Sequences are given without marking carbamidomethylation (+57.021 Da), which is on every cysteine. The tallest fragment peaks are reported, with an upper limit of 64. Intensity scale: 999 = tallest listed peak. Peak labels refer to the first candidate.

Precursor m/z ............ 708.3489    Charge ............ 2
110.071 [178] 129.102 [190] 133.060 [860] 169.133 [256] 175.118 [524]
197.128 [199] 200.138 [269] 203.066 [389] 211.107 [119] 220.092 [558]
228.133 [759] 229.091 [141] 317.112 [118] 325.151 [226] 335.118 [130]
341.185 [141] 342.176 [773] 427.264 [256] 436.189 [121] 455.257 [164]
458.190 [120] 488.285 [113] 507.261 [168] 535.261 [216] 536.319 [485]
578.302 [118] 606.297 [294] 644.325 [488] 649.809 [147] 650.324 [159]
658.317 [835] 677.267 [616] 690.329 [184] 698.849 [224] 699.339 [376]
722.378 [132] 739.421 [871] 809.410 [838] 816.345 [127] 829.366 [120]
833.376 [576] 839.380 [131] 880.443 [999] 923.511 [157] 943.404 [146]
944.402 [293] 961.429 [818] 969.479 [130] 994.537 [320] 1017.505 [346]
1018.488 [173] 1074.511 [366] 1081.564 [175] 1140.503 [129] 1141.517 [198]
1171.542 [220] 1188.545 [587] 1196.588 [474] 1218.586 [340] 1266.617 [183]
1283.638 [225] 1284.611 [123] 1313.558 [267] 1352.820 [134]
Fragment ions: y1+ +N (133.060) | y2+ +S (220.092) | y3+ +D (335.118) | y7+ (677.267) | y8+ +R (833.376) | y9+ +Q (961.429) | y10+ +L (1074.511) | y11+ +N (1188.545) | b2+ +LN (228.133) | b3+ +N (342.176) | b4+ +L (455.257) | b6+ +QR (739.421) | b8+ +PS (923.511) | b9+ +A (994.537) | b10+ +S (1081.564) | b11+ +D (1196.588) | b12+ +S (1283.638) | y2-NH3+ (203.066) | y3-H2O+ (317.112) | y8-NH3+ (816.345) | y9-H2O+ (943.404) | y9-NH3+ (944.402) | y11-NH3+ (1171.542) | y12-H2O+ (1284.611) | b2-NH3+ (211.107) | b3-NH3+ (325.151) | b6-NH3+ (722.378) | b12-NH3+ (1266.617) | a2+ (200.138) | a4+ (427.264) | prec-H2O++ (699.339) | internal NN (229.091)
Suggested sequence: LNNLQRPSASDSN, 99%
Neutral mass: 1414.683 Da
Order not fixed by the main ion series: L1-N2, P7-S8

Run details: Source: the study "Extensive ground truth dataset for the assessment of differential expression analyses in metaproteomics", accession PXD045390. Proteins were digested with trypsin. Tandem mass spectra were obtained on Orbitrap Exploris 480 by means of HCD fragmentation.